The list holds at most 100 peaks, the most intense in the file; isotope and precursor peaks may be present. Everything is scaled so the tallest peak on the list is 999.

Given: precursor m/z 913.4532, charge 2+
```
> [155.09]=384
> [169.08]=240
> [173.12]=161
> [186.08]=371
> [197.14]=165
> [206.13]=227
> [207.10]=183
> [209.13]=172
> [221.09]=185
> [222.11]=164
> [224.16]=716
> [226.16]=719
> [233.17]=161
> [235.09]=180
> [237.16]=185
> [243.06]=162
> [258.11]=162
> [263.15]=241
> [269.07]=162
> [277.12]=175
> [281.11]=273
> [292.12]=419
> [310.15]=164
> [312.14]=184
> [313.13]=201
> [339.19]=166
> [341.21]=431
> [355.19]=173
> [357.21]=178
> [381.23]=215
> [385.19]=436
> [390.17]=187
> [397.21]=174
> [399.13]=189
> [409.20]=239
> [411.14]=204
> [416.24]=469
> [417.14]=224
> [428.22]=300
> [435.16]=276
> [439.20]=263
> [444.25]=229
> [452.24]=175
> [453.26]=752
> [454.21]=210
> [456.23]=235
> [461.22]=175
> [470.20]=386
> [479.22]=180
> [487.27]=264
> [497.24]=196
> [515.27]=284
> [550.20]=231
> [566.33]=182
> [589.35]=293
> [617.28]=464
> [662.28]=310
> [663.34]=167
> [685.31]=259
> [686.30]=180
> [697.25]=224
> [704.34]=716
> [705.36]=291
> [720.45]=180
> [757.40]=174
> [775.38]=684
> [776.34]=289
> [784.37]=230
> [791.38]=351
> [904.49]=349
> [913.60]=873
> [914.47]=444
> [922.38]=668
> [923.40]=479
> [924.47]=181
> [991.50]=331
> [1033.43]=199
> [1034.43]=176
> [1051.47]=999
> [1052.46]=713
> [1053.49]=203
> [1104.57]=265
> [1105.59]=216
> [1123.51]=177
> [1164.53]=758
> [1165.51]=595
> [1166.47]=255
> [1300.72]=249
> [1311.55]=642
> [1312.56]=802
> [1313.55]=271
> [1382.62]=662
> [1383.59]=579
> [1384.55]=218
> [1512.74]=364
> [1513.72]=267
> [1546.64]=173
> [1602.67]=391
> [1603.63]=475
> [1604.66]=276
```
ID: SK[Label:13C(6)15N(2)]GYAFIEFASFEDAK[Label:13C(6)15N(2)] (firm)
Formula: C73[13C]12H120N14[15N]4O26
Monoisotopic mass: 1824.8905 Da
Precursor error: +0.7 ppm
Intensity explained: 49%
Protein match: Nucleolin (NCL, P19338)
Organism: Homo sapiens
Residues whose order the peaks leave open: S1-K2, F9-A10
Explained peaks: 155.09 y1; 206.13 b2-H2O; 209.13 y2-NH3; 224.16 b2; 226.16 y2; 263.15 b3-H2O; 281.11 b3; 341.21 y3; 416.24 a4; 444.25 b4; 452.24 y4-H2O; 470.20 y4; 487.27 a5; 497.24 b5-H2O; 515.27 b5; 617.28 y5; 662.28 b6; 663.34 b6 M+1; 704.34 y6; 705.36 y6 M+1; 757.40 b7-H2O; 775.38 y7 or b7; 922.38 y8; 923.40 y8 M+1; 1033.43 y9-H2O or b9-H2O; 1051.47 y9; 1052.46 y9 M+1; 1104.57 b10-H2O; 1105.59 b10-H2O M+1; 1164.53 y10; 1165.51 y10 M+1; 1311.55 y11; 1382.62 y12; 1383.59 y12 M+1; 1602.67 y14; 1603.63 y14 M+1

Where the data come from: Species: Homo sapiens. The data come from Orbitrap Fusion. Low-resolution MS/MS; allow 0.5 m/z on fragment masses.